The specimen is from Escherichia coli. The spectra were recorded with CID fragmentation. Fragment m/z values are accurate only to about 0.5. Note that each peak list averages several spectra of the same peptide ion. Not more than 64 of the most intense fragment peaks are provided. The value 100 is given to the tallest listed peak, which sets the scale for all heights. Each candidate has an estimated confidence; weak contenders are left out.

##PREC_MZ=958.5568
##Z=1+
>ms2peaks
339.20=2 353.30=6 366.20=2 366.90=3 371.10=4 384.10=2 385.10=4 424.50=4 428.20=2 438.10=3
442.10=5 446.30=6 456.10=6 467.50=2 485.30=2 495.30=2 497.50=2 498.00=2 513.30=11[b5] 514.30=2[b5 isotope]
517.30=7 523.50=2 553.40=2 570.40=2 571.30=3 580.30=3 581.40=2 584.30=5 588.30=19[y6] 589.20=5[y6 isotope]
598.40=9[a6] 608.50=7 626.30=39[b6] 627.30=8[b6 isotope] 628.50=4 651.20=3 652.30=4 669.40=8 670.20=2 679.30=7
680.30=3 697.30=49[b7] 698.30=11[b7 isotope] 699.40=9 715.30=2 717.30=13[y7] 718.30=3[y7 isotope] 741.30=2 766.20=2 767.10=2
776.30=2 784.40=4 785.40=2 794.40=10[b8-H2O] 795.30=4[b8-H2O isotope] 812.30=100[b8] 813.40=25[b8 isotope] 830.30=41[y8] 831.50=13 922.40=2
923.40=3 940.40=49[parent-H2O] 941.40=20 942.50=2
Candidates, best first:
1) KIEAALADK - 0.99
Modified residues: none | Calculated monoisotopic mass: 957.5495 Da | Matched intensity: 68% | Cleavages seen: 7 of 8 | Residues whose order the peaks leave open: none